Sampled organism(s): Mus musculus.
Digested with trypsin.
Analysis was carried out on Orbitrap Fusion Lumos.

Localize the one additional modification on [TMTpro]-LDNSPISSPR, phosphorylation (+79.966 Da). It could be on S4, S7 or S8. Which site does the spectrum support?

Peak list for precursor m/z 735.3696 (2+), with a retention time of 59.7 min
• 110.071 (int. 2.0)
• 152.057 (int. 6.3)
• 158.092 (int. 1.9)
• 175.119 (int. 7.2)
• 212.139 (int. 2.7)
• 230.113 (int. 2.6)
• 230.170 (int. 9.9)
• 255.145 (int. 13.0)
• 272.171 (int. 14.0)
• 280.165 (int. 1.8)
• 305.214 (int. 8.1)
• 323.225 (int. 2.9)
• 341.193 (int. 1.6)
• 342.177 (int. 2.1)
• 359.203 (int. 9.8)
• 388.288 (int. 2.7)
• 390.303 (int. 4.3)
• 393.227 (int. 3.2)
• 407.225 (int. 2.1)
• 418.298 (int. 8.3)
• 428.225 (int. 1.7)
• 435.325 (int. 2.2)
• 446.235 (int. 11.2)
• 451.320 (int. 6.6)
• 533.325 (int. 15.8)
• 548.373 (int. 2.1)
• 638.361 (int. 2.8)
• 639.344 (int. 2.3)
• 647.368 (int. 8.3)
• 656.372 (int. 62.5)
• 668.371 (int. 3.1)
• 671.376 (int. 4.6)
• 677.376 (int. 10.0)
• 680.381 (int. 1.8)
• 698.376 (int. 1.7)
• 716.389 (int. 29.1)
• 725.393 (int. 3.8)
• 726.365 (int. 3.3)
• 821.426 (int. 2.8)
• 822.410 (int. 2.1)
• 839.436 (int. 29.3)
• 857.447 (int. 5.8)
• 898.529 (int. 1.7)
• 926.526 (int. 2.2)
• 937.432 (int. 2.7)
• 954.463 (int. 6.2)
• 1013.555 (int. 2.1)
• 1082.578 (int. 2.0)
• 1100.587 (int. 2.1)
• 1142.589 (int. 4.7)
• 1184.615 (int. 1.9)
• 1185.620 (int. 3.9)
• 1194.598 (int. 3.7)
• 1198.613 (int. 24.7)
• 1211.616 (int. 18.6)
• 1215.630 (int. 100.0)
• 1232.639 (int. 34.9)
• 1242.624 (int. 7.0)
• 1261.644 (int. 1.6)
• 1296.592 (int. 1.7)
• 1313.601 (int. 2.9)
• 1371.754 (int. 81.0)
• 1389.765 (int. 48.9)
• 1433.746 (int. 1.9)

The site turns out to be S4: [TMTpro]-LDNS[Phospho]PISSPR. S4, not S7, is consistent with y5++ at 280.165, y4 at 446.235 and y6 at 656.372. The ion evidence from y3 at 359.203, y4 at 446.235 and y6 at 656.372 matches a modified S4 and not a modification on S8.

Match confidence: 99%
Ions assigned: {"158.092": "y1-NH3", "175.119": "y1", "255.145": "y2-NH3", "272.171": "y2", "280.165": "y5++", "305.214": "tag ion", "341.193": "y3-H2O", "342.177": "y3-NH3", "359.203": "y3", "390.303": "a1", "418.298": "b1", "428.225": "y4-H2O", "446.235": "y4", "533.325": "b2", "638.361": "y6-H2O", "639.344": "y6-NH3", "647.368": "b3", "656.372": "y6", "716.389": "b4-H3PO4", "725.393": "y7-H3PO4", "726.365": "precursor-H2O++", "839.436": "y8-H3PO4", "926.526": "b6-H3PO4", "954.463": "y9-H3PO4", "1013.555": "b7-H3PO4", "1100.587": "b8-H3PO4"}